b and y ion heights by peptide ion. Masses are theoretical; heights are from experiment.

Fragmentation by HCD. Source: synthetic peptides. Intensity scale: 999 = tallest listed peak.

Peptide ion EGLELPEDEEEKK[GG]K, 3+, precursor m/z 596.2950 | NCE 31
<peaks>
m/z 147.113 (10) = y(1)
m/z 187.071 (40) = b(2)
m/z 300.155 (30) = b(3)
m/z 389.251 (20) = y(2)
m/z 429.198 (20) = b(4)
m/z 510.254 (40) = y(7)^2
m/z 517.346 (20) = y(3)
m/z 574.775 (40) = y(8)^2
m/z 623.302 (999) = y(9)^2
m/z 646.388 (20) = y(4)
m/z 679.844 (220) = y(10)^2
m/z 744.365 (60) = y(11)^2
m/z 775.431 (20) = y(5)
m/z 800.907 (10) = y(12)^2
m/z 829.418 (10) = y(13)^2
m/z 904.473 (20) = y(6)
m/z 1019.500 (50) = y(7)
m/z 1148.543 (20) = y(8)
m/z 1245.596 (30) = y(9)
</peaks>

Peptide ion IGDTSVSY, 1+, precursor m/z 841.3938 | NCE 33
<peaks>
m/z 171.113 (195) = b(2)
m/z 182.081 (138) = y(1)
m/z 269.113 (758) = y(2)
m/z 286.140 (999) = b(3)
m/z 368.182 (80) = y(3)
m/z 387.187 (655) = b(4)
m/z 455.214 (46) = y(4)
m/z 474.219 (539) = b(5)
m/z 556.261 (34) = y(5)
m/z 573.288 (218) = b(6)
m/z 660.320 (92) = b(7)
</peaks>

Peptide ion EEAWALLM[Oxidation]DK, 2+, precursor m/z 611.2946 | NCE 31
<peaks>
m/z 147.113 (40) = y(1)
m/z 259.092 (320) = b(2)
m/z 262.140 (100) = y(2)
m/z 330.130 (170) = b(3)
m/z 409.175 (310) = y(3)
m/z 446.733 (50) = y(7)^2
m/z 516.209 (30) = b(4)
m/z 522.259 (440) = y(4)
m/z 587.246 (40) = b(5)
m/z 635.343 (500) = y(5)
m/z 706.380 (999) = y(6)
m/z 892.460 (300) = y(7)
m/z 963.497 (240) = y(8)
</peaks>

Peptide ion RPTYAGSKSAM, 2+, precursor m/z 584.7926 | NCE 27
<peaks>
m/z 150.058 (170) = y(1)
m/z 221.095 (110) = y(2)
m/z 254.161 (40) = b(2)
m/z 308.127 (90) = y(3)
m/z 431.233 (140) = b(8)^2
m/z 436.222 (80) = y(4)
m/z 474.749 (639) = b(9)^2
m/z 510.267 (999) = b(10)^2
m/z 518.272 (60) = b(4)
m/z 580.276 (30) = y(6)
m/z 589.309 (140) = b(5)
m/z 646.331 (180) = b(6)
m/z 733.363 (480) = b(7)
m/z 861.458 (529) = b(8)
m/z 948.490 (50) = b(9)
m/z 1012.477 (70) = y(10)
</peaks>

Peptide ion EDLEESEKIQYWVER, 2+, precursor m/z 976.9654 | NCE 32
<peaks>
m/z 175.119 (363) = y(1)
m/z 245.077 (454) = b(2)
m/z 304.162 (227) = y(2)
m/z 358.161 (272) = b(3)
m/z 403.230 (272) = y(3)
m/z 487.203 (91) = b(4)
m/z 561.309 (91) = y(8)^2
m/z 589.309 (363) = y(4)
m/z 616.246 (91) = b(5)
m/z 669.346 (91) = y(10)^2
m/z 733.867 (272) = y(11)^2
m/z 752.373 (500) = y(5)
m/z 798.389 (227) = y(12)^2
m/z 854.931 (636) = y(13)^2
m/z 880.431 (999) = y(6)
m/z 912.444 (91) = y(14)^2
m/z 960.416 (45) = b(8)
m/z 993.515 (999) = y(7)
m/z 1073.500 (227) = b(9)
m/z 1121.610 (590) = y(8)
m/z 1201.558 (91) = b(10)
m/z 1250.653 (318) = y(9)
m/z 1337.685 (726) = y(10)
m/z 1466.727 (318) = y(11)
</peaks>

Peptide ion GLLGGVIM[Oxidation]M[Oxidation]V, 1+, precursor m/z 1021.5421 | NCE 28
<peaks>
m/z 265.122 (270) = y(2)
m/z 284.197 (30) = b(3)
m/z 341.218 (20) = b(4)
m/z 398.240 (60) = b(5)
m/z 412.157 (999) = y(3)
m/z 497.308 (420) = b(6)
m/z 525.241 (519) = y(4)
m/z 610.392 (230) = b(7)
m/z 624.310 (60) = y(5)
m/z 681.331 (70) = y(6)
m/z 738.352 (220) = y(7)
m/z 757.428 (170) = b(8)
m/z 851.437 (190) = y(8)
m/z 904.463 (120) = b(9)
</peaks>

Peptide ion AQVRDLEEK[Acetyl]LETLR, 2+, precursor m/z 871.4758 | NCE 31
<peaks>
m/z 175.119 (999) = y(1)
m/z 200.103 (899) = b(2)
m/z 288.203 (70) = y(2)
m/z 299.171 (100) = b(3)
m/z 389.251 (809) = y(3)
m/z 455.272 (330) = b(4)
m/z 518.293 (200) = y(4)
m/z 556.291 (559) = b(9)^2
m/z 570.299 (649) = b(5)
m/z 612.833 (60) = b(10)^2
m/z 631.377 (280) = y(5)
m/z 677.354 (70) = b(11)^2
m/z 683.383 (150) = b(6)
m/z 722.394 (60) = y(11)^2
m/z 771.928 (240) = y(12)^2
m/z 801.483 (709) = y(6)
m/z 812.426 (509) = b(7)
m/z 930.525 (709) = y(7)
m/z 941.469 (679) = b(8)
m/z 1059.568 (509) = y(8)
m/z 1111.574 (629) = b(9)
m/z 1172.652 (739) = y(9)
m/z 1224.658 (360) = b(10)
m/z 1287.679 (789) = y(10)
m/z 1353.701 (739) = b(11)
m/z 1454.749 (240) = b(12)
m/z 1567.833 (330) = b(13)
</peaks>

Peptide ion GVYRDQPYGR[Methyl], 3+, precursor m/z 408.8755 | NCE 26
<peaks>
m/z 157.097 (60) = b(2)
m/z 189.135 (40) = y(1)
m/z 246.156 (50) = y(2)
m/z 253.640 (70) = y(4)^2
m/z 409.219 (140) = y(3)
m/z 453.233 (50) = y(7)^2
m/z 506.272 (170) = y(4)
m/z 534.765 (999) = y(8)^2
m/z 591.289 (20) = b(5)
m/z 634.331 (20) = y(5)
m/z 719.347 (70) = b(6)
m/z 749.358 (20) = y(6)
</peaks>

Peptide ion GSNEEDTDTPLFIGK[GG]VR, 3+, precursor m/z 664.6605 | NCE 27
<peaks>
m/z 145.061 (30) = b(2)
m/z 175.119 (50) = y(1)
m/z 259.104 (30) = b(3)
m/z 274.187 (50) = y(2)
m/z 287.177 (10) = y(4)^2
m/z 343.719 (100) = y(5)^2
m/z 388.146 (60) = b(4)
m/z 417.253 (70) = y(6)^2
m/z 516.325 (80) = y(3)
m/z 517.189 (30) = b(5)
m/z 522.322 (280) = y(8)^2
m/z 572.846 (60) = y(9)^2
m/z 573.347 (999) = y(4)
m/z 630.359 (20) = y(10)^2
m/z 632.216 (20) = b(6)
m/z 680.883 (20) = y(11)^2
m/z 686.431 (539) = y(5)
m/z 733.263 (20) = b(7)
m/z 738.396 (60) = y(12)^2
m/z 802.918 (70) = y(13)^2
m/z 833.499 (509) = y(6)
m/z 848.290 (30) = b(8)
m/z 867.439 (30) = y(14)^2
m/z 924.460 (20) = y(15)^2
m/z 946.583 (90) = y(7)
m/z 949.338 (110) = b(9)
m/z 1043.636 (280) = y(8)
m/z 1046.391 (20) = b(10)
m/z 1144.684 (30) = y(9)
m/z 1159.475 (90) = b(11)
m/z 1259.711 (10) = y(10)
m/z 1306.543 (40) = b(12)
</peaks>

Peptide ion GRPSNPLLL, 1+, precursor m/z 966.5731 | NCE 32
<peaks>
m/z 214.130 (714) = b(2)
m/z 245.186 (200) = y(2)
m/z 398.215 (114) = b(4)
m/z 455.323 (771) = y(4)
m/z 512.258 (999) = b(5)
m/z 722.394 (143) = b(7)
m/z 753.451 (514) = y(7)
m/z 835.478 (799) = b(8)
</peaks>

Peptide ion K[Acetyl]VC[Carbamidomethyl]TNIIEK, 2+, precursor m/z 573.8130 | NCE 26
<peaks>
m/z 147.113 (70) = y(1)
m/z 270.181 (280) = b(2)
m/z 276.155 (100) = y(2)
m/z 389.239 (90) = y(3)
m/z 430.212 (70) = b(3)
m/z 439.226 (20) = y(7)^2
m/z 502.324 (30) = y(4)
m/z 616.366 (40) = y(5)
m/z 645.302 (10) = b(5)
m/z 717.414 (130) = y(6)
m/z 758.387 (80) = b(6)
m/z 871.471 (40) = b(7)
m/z 877.445 (999) = y(7)
m/z 976.513 (170) = y(8)
</peaks>

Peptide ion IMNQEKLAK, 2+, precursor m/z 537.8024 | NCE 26
<peaks>
m/z 147.113 (150) = y(1)
m/z 218.150 (110) = y(2)
m/z 245.132 (240) = b(2)
m/z 331.234 (60) = y(3)
m/z 359.175 (50) = b(3)
m/z 415.740 (340) = y(7)^2
m/z 459.329 (70) = y(4)
m/z 464.750 (10) = b(8)^2
m/z 481.260 (669) = y(8)^2
m/z 487.233 (30) = b(4)
m/z 588.372 (110) = y(5)
m/z 616.276 (50) = b(5)
m/z 716.430 (130) = y(6)
m/z 744.371 (40) = b(6)
m/z 830.473 (999) = y(7)
m/z 857.455 (90) = b(7)
m/z 928.492 (160) = b(8)
m/z 961.514 (260) = y(8)
</peaks>

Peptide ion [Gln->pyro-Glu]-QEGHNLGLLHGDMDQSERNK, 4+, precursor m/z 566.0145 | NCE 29
<peaks>
m/z 147.113 (130) = y(1)
m/z 209.132 (40) = y(3)^2
m/z 241.082 (30) = b(2)
m/z 261.156 (30) = y(2)
m/z 273.653 (20) = y(4)^2
m/z 317.169 (60) = y(5)^2
m/z 331.648 (20) = b(6)^2
m/z 360.159 (70) = b(7)^2
m/z 381.199 (390) = y(6)^2
m/z 416.701 (10) = b(8)^2
m/z 417.257 (60) = y(3)
m/z 435.162 (160) = b(4)
m/z 438.712 (30) = y(7)^2
m/z 439.526 (649) = y(11)^3
m/z 477.221 (200) = y(12)^3
m/z 504.232 (120) = y(8)^2
m/z 514.916 (40) = y(13)^3
m/z 533.923 (150) = y(14)^3
m/z 541.773 (170) = b(10)^2
m/z 546.299 (140) = y(4)
m/z 549.205 (230) = b(5)
m/z 561.746 (999) = y(9)^2
m/z 571.618 (110) = y(15)^3
m/z 590.257 (879) = y(10)^2
m/z 609.632 (130) = y(16)^3
m/z 627.797 (350) = b(12)^2
m/z 633.331 (340) = y(5)
m/z 658.786 (899) = y(11)^2
m/z 662.289 (130) = b(6)
m/z 674.325 (50) = y(18)^3
m/z 693.317 (110) = b(13)^2
m/z 705.648 (140) = b(19)^3
m/z 715.328 (160) = y(12)^2
m/z 717.340 (90) = y(19)^3
m/z 719.311 (360) = b(7)
m/z 750.830 (599) = b(14)^2
m/z 761.390 (70) = y(6)
m/z 771.870 (20) = y(13)^2
m/z 800.381 (100) = y(14)^2
m/z 814.860 (50) = b(15)^2
m/z 832.395 (450) = b(8)
m/z 876.417 (30) = y(7)
m/z 945.479 (240) = b(9)
m/z 1007.457 (20) = y(8)
m/z 1082.538 (20) = b(10)
m/z 1179.506 (20) = y(10)
</peaks>

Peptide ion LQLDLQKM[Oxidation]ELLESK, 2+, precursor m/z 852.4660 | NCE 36
<peaks>
m/z 147.113 (150) = y(1)
m/z 234.145 (519) = y(2)
m/z 242.150 (999) = b(2)
m/z 355.234 (100) = b(3)
m/z 363.187 (140) = y(3)
m/z 470.261 (220) = b(4)
m/z 476.271 (150) = y(4)
m/z 583.345 (50) = b(5)
m/z 589.356 (90) = y(5)
m/z 718.398 (50) = y(6)
m/z 993.529 (50) = y(8)
m/z 1234.671 (40) = y(10)
</peaks>